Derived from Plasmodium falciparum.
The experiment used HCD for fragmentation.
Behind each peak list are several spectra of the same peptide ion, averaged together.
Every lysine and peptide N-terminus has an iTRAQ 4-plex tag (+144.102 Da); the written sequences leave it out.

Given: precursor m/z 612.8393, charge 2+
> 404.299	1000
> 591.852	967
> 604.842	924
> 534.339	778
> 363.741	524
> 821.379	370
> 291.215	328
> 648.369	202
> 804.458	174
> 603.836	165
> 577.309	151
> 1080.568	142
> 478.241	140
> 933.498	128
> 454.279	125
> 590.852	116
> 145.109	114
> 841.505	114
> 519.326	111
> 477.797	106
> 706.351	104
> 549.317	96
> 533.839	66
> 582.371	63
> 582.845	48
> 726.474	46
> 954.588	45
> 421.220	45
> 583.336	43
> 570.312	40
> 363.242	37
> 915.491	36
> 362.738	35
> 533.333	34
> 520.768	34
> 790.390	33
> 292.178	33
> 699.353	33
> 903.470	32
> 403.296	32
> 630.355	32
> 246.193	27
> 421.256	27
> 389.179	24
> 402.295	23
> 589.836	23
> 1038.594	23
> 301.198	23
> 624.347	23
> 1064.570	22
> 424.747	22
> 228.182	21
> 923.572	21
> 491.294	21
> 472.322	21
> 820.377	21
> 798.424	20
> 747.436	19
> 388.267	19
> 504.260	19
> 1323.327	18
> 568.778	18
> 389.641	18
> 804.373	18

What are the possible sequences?
1. FEGVEDLK, probability 99%

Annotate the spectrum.
145.11 -> whole tag; 291.22 -> y1; 292.18 -> b1; 404.30 -> y2; 421.22 -> b2; 478.24 -> b3; 519.33 -> y3; 549.32 -> a4; 577.31 -> b4; 603.84 -> p-H2O 2+; 630.36 -> y4-H2O; 648.37 -> y4; 706.35 -> b5; 747.44 -> y5; 804.46 -> y6; 821.38 -> b6; 915.49 -> y7-H2O; 933.50 -> y7